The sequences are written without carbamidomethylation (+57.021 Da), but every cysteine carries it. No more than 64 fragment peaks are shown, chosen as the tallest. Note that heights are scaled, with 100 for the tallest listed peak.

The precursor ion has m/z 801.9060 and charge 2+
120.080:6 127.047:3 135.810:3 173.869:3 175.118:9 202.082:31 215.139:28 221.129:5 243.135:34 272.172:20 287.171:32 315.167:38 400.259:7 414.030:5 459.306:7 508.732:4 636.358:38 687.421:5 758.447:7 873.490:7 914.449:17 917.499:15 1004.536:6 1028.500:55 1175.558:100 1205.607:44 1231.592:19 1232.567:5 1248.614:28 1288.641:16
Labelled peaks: y1 (175.118) | y2 (272.172) | y5 (636.358) | y7 (914.449) | y8 (1028.500) | y9 (1175.558) | y10 (1288.641) | b3 (202.082) | b4 (315.167) | a4 (287.171) | imm(F) (120.080)
Best hit: SGGLIFNYDHNIPR - 99%
PTMs: none | Formula: C72H107N21O21 | Calculated mass: 1601.7950 Da | Error: +1.5 ppm | Backbone bonds with an ion: 8 of 13

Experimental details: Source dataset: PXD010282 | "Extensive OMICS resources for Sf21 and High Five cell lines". Organisms in this study: Spodoptera frugiperda and Trichoplusia ni. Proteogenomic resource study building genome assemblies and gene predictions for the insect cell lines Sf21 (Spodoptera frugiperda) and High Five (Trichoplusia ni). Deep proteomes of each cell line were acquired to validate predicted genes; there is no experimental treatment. Sample details: strain: High Five; material: cells; extract: tryptic peptides, high pH reversed-phase prefractionated; method: MaxQuant Andromeda peak list, HCD FTMS. The digest was prepared with trypsin. Where isotope peaks gave a fragment's charge, it was converted to its singly charged m/z.